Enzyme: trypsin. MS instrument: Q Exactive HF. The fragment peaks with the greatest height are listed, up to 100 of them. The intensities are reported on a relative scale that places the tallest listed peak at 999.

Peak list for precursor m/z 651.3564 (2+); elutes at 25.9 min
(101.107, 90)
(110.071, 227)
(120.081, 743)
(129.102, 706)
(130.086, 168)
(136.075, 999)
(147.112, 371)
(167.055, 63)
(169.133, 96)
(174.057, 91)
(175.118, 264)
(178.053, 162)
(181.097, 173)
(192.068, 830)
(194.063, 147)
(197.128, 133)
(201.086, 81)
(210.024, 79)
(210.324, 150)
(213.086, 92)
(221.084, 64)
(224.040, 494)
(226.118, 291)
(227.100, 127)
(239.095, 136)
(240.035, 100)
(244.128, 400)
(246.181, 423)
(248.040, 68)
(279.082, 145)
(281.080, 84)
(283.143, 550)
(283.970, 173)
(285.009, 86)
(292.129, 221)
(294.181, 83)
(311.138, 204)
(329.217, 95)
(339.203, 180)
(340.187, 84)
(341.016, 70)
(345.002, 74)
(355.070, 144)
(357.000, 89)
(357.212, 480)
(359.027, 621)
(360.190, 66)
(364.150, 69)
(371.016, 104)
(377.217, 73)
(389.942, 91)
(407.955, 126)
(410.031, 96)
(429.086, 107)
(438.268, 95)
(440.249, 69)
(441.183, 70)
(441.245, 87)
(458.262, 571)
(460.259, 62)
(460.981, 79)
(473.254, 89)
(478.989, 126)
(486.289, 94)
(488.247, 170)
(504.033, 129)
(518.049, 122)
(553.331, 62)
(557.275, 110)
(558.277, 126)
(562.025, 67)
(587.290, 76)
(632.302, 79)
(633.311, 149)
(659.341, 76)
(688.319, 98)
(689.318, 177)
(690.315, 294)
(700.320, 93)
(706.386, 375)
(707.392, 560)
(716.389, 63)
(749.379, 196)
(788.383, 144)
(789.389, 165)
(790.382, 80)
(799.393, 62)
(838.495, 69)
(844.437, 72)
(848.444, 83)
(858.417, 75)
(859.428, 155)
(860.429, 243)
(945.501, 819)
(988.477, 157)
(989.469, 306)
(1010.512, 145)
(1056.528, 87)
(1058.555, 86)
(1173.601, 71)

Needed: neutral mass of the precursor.
1300.698 Da, which is the difference m/z − 1.00728 multiplied by 2.

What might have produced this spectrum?
  KDIPVYQPDVK: very high

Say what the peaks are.
a1 101.11, y1-H2O 129.10, y1-NH3 130.09, imm. Y 136.08, y1 147.11, b2-H2O 226.12, b2-NH3 227.10, b2 244.13, y2 246.18, a3 329.22, b3-H2O 339.20, b3-NH3 340.19, b3 357.21, internal-PVY 360.19, y4-H2O 440.25, y4 458.26, y8 2+ 473.25, internal-PVYQ 488.25, b5 553.33, b6 716.39, y6 749.38, y7 848.44, y8 945.50, b9 1056.53, y10 1173.60

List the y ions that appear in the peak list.
y1, y2, y4, y6, y7, y8 and y10.